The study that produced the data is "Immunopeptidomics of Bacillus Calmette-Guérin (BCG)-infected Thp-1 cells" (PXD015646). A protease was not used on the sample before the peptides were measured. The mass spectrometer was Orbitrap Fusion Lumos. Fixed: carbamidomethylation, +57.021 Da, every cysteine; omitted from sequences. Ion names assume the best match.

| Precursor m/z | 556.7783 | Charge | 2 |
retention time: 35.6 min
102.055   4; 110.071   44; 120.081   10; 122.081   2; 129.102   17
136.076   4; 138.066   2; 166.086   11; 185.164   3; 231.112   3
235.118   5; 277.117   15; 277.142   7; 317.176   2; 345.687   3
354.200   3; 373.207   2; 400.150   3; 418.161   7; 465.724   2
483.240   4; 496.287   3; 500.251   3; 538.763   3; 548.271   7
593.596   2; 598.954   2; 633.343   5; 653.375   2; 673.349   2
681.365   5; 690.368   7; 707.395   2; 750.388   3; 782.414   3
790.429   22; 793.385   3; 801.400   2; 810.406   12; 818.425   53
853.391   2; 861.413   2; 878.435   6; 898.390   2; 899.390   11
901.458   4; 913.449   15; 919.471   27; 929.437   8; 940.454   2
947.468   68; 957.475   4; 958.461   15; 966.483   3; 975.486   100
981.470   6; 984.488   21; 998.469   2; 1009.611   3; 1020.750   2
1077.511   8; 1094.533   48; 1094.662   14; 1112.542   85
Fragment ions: y(1) +F (166.086), y(7) (878.435), y(8) +P (975.486), b(2) +HP (235.118), b(5) +RLE (633.343), b(5)++ (317.176), b(6) +G (690.368), b(6)++ (345.687), b(7) +Q (818.425), b(8) +E (947.468), y(2)-H2O (277.117), y(7)-NH3 (861.413), y(8)-H2O (957.475), y(8)-NH3 (958.461), b(3)-H2O (373.207), b(7)-NH3 (801.400), b(8)-NH3++ (465.724), a(7) (790.429), a(8) (919.471), parent (1112.542), int(PRLE) (496.287), int(PRLEGQ) (681.365), E immonium (102.055), H immonium (110.071), F immonium (120.081)
Ranking:
1. HPRLEGQEF, high
Elemental formula: C49H73N15O15; Calculated mass: 1111.5411 Da; Precursor mass error: +0.9 ppm; Intensity explained: 67%; Cleavages seen: 6 of 8; Protein: KAT8 regulatory NSL complex subunit 2 (KANSL2, Q9H9L4); Location: 37-45; Precursor neutral mass: 1111.542 Da; Order not shown by the fragments: R3-E5